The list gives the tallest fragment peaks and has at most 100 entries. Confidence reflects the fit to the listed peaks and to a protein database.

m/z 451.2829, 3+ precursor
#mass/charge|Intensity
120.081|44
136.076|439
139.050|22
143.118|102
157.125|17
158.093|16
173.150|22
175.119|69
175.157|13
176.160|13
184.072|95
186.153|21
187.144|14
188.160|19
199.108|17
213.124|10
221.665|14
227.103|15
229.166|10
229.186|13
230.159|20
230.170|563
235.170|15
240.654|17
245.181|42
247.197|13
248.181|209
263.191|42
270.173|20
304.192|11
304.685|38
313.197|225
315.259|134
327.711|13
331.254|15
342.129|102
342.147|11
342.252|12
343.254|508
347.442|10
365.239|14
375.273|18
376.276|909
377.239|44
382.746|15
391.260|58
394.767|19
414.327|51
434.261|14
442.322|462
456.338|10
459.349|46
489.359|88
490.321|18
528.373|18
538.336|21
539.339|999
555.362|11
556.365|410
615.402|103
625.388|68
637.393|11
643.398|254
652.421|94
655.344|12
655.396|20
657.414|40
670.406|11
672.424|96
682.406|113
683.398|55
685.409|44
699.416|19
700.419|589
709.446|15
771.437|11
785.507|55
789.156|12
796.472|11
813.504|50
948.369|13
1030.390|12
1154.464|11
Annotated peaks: y(1)+ +K[+229.1629] (376.276), y(2)+ +Y (539.339), y(2)++ (270.173), y(3)+ +I (652.421), y(4)+ +G (709.446), y(5)+ +S (796.472), b(1)+ +[+229.1629]-L (343.254), b(2)+ +V (442.322), b(3)+ +N (556.365), b(4)+ +S (643.398), b(5)+ +G (700.419), b(6)+ +I (813.504), b(4)-H2O+ (625.388), b(5)-H2O+ (682.406), b(5)-NH3+ (683.398), a(1)+ (315.259), a(2)+ (414.327), a(3)+ (528.373), a(4)+ (615.402), a(5)+ (672.424), a(6)+ (785.507), Y immonium (136.076), intact tag (230.170)
Peptide: [+229.1629]-LVNSGIYK[+229.1629], 0.99
Calculated mass: 1350.8277 Da; Precursor mass error: -0.6 ppm; Matched intensity: 76%; Backbone bonds with an ion: 7 of 7; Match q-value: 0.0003; Protein: Anoctamin-6 (ANO6, Q4KMQ2); Position in protein: 235-242; Taxon: Homo sapiens; Order not fixed by the main ion series: none

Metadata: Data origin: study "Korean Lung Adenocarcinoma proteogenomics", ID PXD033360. In terms of species, the sample is from Homo sapiens. Sample details: material: lung tissue; clinical group: never-smoker lung adenocarcinoma without EGFR or ALK alteration; extract: tryptic peptides, high-pH reversed-phase fraction, global proteome; fraction: 23. Proteolysis: trypsin. Fragmentation: HCD; instrument: Q Exactive.